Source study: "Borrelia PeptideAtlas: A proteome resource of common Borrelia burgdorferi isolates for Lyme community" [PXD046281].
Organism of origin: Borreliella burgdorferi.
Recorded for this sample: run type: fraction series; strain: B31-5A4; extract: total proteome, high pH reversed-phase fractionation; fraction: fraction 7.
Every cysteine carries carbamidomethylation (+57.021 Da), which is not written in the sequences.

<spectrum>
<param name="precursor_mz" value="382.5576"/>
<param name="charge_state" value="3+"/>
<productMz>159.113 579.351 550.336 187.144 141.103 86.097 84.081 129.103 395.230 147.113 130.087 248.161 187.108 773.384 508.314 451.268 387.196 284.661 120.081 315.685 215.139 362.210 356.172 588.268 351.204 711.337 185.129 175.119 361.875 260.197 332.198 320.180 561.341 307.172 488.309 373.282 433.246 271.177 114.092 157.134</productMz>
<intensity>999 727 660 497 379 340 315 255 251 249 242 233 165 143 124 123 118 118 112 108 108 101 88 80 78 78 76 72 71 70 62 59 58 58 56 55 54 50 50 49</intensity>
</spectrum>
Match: [Acetyl]-KFN[Deamidated]PKN[Deamidated]IIK, 75% or LSKLNGSEGLK, 5%
Neutral mass: 1144.651 Da
Fragment assignments for the leading candidate:
- y1, 147.11
- y2, 260.20
- y3, 373.28
- y3^2+, 187.14
- y4, 488.31
- b6, 773.38
- b6^2+, 387.20
- y1-18, 129.10
- y1-17, 130.09
- imm(K-17), 84.08
- imm(L/I), 86.10
- imm(F), 120.08